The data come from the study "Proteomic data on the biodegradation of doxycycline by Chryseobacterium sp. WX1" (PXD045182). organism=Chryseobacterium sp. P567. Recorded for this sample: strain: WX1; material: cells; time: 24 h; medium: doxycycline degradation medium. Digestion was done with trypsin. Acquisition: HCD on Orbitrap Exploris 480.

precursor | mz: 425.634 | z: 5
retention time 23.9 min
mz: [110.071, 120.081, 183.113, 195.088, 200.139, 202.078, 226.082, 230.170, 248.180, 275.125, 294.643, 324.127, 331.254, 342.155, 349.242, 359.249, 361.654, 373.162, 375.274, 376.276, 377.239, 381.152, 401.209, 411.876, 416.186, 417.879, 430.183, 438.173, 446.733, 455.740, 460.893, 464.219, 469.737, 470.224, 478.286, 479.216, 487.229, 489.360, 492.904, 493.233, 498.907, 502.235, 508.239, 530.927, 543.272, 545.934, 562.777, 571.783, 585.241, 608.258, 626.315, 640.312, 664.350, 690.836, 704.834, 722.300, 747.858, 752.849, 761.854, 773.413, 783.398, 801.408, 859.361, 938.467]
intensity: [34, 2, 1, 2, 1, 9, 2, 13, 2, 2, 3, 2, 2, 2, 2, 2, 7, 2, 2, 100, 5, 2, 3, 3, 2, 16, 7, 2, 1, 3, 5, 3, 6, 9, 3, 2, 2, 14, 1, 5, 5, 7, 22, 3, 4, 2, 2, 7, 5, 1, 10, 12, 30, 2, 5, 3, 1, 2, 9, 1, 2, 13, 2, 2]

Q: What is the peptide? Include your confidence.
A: (+229.16)-FTADHHFGHENIIK(+229.16) 0.99

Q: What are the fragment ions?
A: 110.07 -> imm H; 120.08 -> imm F; 195.09 -> internal GH; 230.17 -> tag ion; 275.13 -> internal HH; 324.13 -> internal ADH; 342.16 -> internal HFG; 349.24 -> a1; 359.25 -> y1-NH3; 376.28 -> y1; 377.24 -> b1; 381.15 -> internal HEN; 401.21 -> b5^2; 438.17 -> internal GHEN; 469.74 -> b6^2; 470.22 -> b10^3; 478.29 -> b2; 479.22 -> internal HHFG; 489.36 -> y2; 508.24 -> b11^3; 543.27 -> b7^2; 545.93 -> b12^3; 562.78 -> b8-H2O^2; 571.78 -> b8^2; 640.31 -> b9^2; 664.35 -> b4; 704.83 -> b10^2; 752.85 -> b11-H2O^2; 761.85 -> b11^2; 773.41 -> a5; 783.40 -> b5-H2O; 801.41 -> b5; 938.47 -> b6